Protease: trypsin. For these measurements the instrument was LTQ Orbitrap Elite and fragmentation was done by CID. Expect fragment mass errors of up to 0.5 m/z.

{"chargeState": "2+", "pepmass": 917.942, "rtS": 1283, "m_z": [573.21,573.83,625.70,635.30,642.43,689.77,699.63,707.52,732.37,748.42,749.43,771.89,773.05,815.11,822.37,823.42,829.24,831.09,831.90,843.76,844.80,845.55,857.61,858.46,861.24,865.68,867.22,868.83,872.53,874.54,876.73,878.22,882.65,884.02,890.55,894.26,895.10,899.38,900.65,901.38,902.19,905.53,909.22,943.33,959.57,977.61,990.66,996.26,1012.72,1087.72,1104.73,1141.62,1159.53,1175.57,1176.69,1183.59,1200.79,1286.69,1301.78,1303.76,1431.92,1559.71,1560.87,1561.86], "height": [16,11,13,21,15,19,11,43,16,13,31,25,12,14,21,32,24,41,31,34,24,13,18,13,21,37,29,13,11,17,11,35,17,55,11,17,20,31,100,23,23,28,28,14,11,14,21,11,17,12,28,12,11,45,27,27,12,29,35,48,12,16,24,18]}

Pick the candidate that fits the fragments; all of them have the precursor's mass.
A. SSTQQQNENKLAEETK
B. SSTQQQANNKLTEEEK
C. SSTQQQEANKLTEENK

Answer: B

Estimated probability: 0.99
Ion assignments: 635.30 y5, 748.42 y6, 876.73 y7, 990.66 y8, 1104.73 y9, 1175.57 y10, 1303.76 y11, 1431.92 y12, 831.09 y14^2+, 874.54 y15^2+, 845.55 b8, 959.57 b9, 1200.79 b11, 1301.78 b12, 1286.69 y11-17, 642.43 b6-18, 1183.59 b11-17, 1087.72 b10 or y9-17, 1559.71 b14 or y13, 909.22 p-18^2+, 1176.69 y10 isotope